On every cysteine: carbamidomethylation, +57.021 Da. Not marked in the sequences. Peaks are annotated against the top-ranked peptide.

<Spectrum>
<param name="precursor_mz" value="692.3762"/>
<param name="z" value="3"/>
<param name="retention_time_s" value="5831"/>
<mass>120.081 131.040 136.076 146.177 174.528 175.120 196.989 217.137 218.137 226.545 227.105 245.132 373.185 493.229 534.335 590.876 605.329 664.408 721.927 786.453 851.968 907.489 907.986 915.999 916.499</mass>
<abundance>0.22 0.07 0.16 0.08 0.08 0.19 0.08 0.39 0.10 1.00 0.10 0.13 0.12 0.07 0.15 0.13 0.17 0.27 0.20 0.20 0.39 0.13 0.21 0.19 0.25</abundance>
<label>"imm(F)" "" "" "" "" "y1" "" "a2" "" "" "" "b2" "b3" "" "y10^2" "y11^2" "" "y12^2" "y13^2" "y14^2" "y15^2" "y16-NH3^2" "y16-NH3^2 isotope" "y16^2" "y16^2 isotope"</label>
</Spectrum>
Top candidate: MLQMEDFLGGVSIIPLRR, probable
Formula: C92H155N25O25S2 | Precursor mass error: +0.0 ppm | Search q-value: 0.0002

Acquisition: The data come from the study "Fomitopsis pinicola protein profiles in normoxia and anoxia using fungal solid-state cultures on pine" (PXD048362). This one is from Fomitopsis pinicola. The enzyme used for digestion was trypsin. The spectra were recorded on Orbitrap Exploris 480.